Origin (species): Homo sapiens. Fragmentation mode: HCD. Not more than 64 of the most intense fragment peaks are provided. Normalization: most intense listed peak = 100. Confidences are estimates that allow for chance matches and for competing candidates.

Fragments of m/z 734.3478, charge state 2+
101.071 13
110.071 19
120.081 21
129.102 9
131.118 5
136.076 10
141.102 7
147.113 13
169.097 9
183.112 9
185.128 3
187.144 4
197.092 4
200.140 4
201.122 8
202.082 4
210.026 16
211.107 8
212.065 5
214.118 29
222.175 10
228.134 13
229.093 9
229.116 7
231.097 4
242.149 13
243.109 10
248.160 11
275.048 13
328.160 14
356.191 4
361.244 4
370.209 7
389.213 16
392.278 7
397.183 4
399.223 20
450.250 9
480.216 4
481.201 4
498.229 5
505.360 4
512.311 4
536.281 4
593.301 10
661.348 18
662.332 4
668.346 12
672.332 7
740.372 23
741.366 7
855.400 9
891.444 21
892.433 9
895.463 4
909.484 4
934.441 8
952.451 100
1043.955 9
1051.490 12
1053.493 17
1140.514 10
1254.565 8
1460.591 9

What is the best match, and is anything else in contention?
VNNSTPDFGFGGQK, probability 99%

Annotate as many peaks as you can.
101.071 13 immonium Q
110.071 19 ?
120.081 21 immonium F
129.102 9 y1-H2O
131.118 5 ?
136.076 10 ?
141.102 7 ?
147.113 13 y1
169.097 9 ?
183.112 9 ?
185.128 3 ?
187.144 4 ?
197.092 4 b2-NH3
200.140 4 ?
201.122 8 ?
202.082 4 NS internal
210.026 16 ?
211.107 8 ?
212.065 5 ?
214.118 29 b2
222.175 10 ?
228.134 13 ?
229.093 9 NN internal
229.116 7 ?
231.097 4 ?
242.149 13 ?
243.109 10 GGQ internal
248.160 11 ?
275.048 13 ?
328.160 14 b3
356.191 4 ?
361.244 4 ?
370.209 7 ?
389.213 16 y4
392.278 7 ?
397.183 4 b4-H2O
399.223 20 ?
450.250 9 ?
480.216 4 ?
481.201 4 ?
498.229 5 b5-H2O
505.360 4 ?
512.311 4 ?
536.281 4 y5
593.301 10 y6
661.348 18 ?
662.332 4 ?
668.346 12 ?
672.332 7 ?
740.372 23 y7
741.366 7 ?
855.400 9 y8
891.444 21 ?
892.433 9 ?
895.463 4 ?
909.484 4 ?
934.441 8 y9-H2O
952.451 100 y9
1043.955 9 ?
1051.490 12 ?
1053.493 17 y10
1140.514 10 y11
1254.565 8 y12
1460.591 9 ?

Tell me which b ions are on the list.
b2 and b3.

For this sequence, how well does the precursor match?
The mass error is +1.4 ppm, as the calculated m/z is 734.3468.

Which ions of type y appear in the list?
y1, y4, y5, y6, y7, y8, y9, y10, y11 and y12.

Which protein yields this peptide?
Far upstream element-binding protein 2 (KHSRP, Q92945), residues 96 to 109.